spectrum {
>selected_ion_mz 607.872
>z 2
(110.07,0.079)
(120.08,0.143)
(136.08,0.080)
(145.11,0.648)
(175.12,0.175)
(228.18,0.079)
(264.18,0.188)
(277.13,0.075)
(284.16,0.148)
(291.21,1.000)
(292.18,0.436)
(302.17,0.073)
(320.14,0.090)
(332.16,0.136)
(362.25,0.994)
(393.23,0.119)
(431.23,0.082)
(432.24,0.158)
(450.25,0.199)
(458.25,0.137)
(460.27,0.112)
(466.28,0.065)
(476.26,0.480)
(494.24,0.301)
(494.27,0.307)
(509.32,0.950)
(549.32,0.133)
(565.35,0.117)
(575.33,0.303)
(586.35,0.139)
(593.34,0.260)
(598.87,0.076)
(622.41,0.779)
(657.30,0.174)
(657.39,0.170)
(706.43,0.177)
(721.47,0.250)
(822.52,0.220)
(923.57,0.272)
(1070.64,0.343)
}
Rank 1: [+144.1021]-FTTVLFAK[+144.1021] (very strong, 99%)
Molecular formula: C54[13C]6H95N11[15N]2O13
Calculated mass: 1213.7314 Da
Bonds covered: 7 of 7
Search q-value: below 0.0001
Neutral mass: 1213.729 Da
Order taken from the database: none
Peak labels:
ion	m/z
immonium F	120.08
intact tag	145.11
a(1)	264.18
int TTV-H2O	284.16
y(1)	291.21
b(1)	292.18
int TTV	302.17
y(2)	362.25
b(2)	393.23
a(3)	466.28
b(3)-H2O	476.26
b(3)	494.27
y(3)	509.32
a(4)	565.35
b(4)-H2O	575.33
b(4)	593.34
parent-H2O++	598.87
y(4)	622.41
b(5)	706.43
y(5)	721.47
y(6)	822.52
y(7)	923.57

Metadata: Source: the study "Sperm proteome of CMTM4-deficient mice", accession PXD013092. Organism of origin: Mus musculus. The sample: material: sperm; itraq mix: Cmtm4 knockout and wild type. The digesting enzyme was trypsin. Source instrument: Q Exactive.